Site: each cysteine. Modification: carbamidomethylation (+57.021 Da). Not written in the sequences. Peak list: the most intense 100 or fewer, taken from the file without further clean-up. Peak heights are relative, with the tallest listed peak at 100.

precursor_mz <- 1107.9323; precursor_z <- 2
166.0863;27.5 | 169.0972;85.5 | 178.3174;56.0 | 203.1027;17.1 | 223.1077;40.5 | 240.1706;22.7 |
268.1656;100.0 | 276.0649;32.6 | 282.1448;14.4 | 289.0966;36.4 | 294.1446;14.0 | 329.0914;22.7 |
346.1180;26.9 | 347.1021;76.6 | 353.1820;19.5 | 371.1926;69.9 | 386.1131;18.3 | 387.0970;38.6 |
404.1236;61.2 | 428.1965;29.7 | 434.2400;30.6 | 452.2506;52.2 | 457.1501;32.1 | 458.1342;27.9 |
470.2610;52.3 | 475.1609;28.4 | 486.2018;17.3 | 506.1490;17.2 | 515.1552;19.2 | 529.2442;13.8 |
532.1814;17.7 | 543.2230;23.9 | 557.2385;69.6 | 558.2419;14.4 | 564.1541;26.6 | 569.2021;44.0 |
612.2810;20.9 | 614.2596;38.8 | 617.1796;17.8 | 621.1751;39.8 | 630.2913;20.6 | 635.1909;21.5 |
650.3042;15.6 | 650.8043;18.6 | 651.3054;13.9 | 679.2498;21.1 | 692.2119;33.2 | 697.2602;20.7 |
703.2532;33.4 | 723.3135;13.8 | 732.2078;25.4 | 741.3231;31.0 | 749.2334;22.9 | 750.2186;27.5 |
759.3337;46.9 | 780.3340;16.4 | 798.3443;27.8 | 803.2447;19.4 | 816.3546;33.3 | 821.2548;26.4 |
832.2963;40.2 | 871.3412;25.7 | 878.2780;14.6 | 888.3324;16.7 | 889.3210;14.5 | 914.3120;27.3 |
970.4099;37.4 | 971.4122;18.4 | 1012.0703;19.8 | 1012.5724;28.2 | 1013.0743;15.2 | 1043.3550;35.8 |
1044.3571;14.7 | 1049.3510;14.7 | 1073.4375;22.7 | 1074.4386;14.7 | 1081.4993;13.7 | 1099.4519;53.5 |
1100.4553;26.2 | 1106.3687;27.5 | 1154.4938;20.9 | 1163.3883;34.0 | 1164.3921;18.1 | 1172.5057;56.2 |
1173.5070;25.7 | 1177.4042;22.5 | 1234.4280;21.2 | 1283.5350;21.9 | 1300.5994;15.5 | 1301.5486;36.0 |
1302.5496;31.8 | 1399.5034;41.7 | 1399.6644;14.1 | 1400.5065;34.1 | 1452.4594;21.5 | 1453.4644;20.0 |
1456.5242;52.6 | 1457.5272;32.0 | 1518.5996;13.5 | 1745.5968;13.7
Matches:
#1 TTPAVCEGPCVEGCQCDAGF, 99%
Modifications: only the fixed ones | Monoisotopic mass: 2213.8486 Da | Matched intensity: 56% | Cleavages seen: 14 of 19 | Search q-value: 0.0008 | Measured neutral mass: 2213.850 Da | Order not shown by the fragments: P3-A4, P9-C10, G13-C14, C16-D17
Peak identities:
* 166.0863 = y1
* 203.1027 = b2
* 223.1077 = y2
* 268.1656 = int(PAV)
* 282.1448 = b3-H2O
* 294.1446 = y3
* 329.0914 = int(CEG-H2O)
* 346.1180 = int(GCQ)
* 347.1021 = int(CEG)
* 353.1820 = b4-H2O
* 371.1926 = b4
* 404.1236 = int(QCD)
* 428.1965 = int(PAVC)
* 452.2506 = b5-H2O
* 470.2610 = b5
* 475.1609 = int(EGCQ)
* 486.2018 = int(PCVE)
* 506.1490 = int(GCQC)
* 543.2230 = int(PCVEG)
* 557.2385 = int(PAVCE)
* 558.2419 = int(PAVCE) isotope
* 564.1541 = int(CQCD)
* 569.2021 = y5
* 612.2810 = b6-H2O
* 614.2596 = int(PAVCEG)
* 630.2913 = b6
* 679.2498 = y6-H2O
* 697.2602 = y6
* 703.2532 = int(PCVEGC)
* 741.3231 = b7-H2O
* 759.3337 = b7
* 798.3443 = b8-H2O
* 816.3546 = b8
* 914.3120 = y8
* 1043.3550 = y9
* 1044.3571 = y9 isotope
* 1073.4375 = b10
* 1074.4386 = b10 isotope
* 1154.4938 = b11-H2O
* 1172.5057 = b11
* 1173.5070 = b11 isotope
* 1283.5350 = b12-H2O
* 1301.5486 = b12
* 1302.5496 = b12 isotope
* 1399.5034 = y12
* 1400.5065 = y12 isotope
* 1456.5242 = y13
* 1457.5272 = y13 isotope
* 1518.5996 = b14
* 1745.5968 = y15

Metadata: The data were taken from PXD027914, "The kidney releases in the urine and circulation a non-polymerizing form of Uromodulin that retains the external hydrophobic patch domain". Organism(s): Homo sapiens. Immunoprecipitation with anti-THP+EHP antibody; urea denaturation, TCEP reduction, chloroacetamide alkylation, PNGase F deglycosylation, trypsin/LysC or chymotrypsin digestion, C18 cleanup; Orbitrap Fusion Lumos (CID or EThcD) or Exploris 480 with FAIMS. Sample conditions: method: Orbitrap Fusion Lumos, chymotrypsin digest, EThcD. The peptides result from digestion with chymotrypsin. Note that fragmentation was by HCD.